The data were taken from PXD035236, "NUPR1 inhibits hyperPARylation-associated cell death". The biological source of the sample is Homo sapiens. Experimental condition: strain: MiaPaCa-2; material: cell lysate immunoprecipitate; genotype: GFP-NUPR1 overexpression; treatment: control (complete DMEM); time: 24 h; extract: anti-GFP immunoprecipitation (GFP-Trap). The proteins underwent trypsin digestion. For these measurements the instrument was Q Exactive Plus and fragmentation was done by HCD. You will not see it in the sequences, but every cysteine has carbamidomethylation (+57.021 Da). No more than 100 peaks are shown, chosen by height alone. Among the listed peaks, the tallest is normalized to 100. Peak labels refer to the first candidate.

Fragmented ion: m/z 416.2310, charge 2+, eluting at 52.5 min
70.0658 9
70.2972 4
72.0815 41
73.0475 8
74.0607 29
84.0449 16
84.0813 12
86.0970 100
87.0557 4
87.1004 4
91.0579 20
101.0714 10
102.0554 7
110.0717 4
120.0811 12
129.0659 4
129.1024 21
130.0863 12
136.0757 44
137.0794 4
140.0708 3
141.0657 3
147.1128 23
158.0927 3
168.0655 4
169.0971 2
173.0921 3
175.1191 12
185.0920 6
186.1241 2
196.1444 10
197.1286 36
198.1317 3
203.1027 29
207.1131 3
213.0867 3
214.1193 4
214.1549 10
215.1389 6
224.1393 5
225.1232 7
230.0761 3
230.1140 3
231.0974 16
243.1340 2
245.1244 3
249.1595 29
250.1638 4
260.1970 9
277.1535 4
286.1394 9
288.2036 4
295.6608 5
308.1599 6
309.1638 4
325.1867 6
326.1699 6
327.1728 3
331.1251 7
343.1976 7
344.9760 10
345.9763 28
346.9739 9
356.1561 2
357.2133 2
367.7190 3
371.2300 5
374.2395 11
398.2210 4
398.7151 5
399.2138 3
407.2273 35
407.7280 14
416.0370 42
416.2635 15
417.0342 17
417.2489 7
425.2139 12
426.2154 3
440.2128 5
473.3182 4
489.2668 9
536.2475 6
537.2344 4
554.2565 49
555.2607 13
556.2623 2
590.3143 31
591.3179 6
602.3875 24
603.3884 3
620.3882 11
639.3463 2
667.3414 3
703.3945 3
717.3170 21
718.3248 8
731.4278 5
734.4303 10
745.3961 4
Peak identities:
imm T: 74.0607
imm Q-NH3: 84.0449
imm K-NH3: 84.0813
imm L/I: 86.0970
imm N: 87.0557
imm L/I 13C: 87.1004
a1: 101.0714
y1-H2O: 129.1024
y1-NH3: 130.0863
y1: 147.1128
a2: 214.1549
b2-H2O: 224.1393
b2-NH3: 225.1232
y2: 260.1970
y5^2: 295.6608
b3-H2O: 325.1867
b3-NH3: 326.1699
b3-NH3 13C: 327.1728
int TDN: 331.1251
b3: 343.1976
y3-NH3: 357.2133
y3: 374.2395
parent-H2O^2: 407.2273
parent-H2O^2 13C: 407.7280
b4-H2O: 440.2128
y4: 489.2668
b5-H2O: 554.2565
b5-H2O 13C: 555.2607
b5-H2O 13C2: 556.2623
y5: 590.3143
y5 13C: 591.3179
b6-H2O: 667.3414
y6: 703.3945
Leading candidate: QLTDNLK 0.99
Mods: none
Cleavages seen: 6 of 6
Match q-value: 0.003
Protein match: CD109 antigen (CD109, Q6YHK3)
Location: 944-950
Neutral mass: 830.447 Da
Residues the ladder does not order: none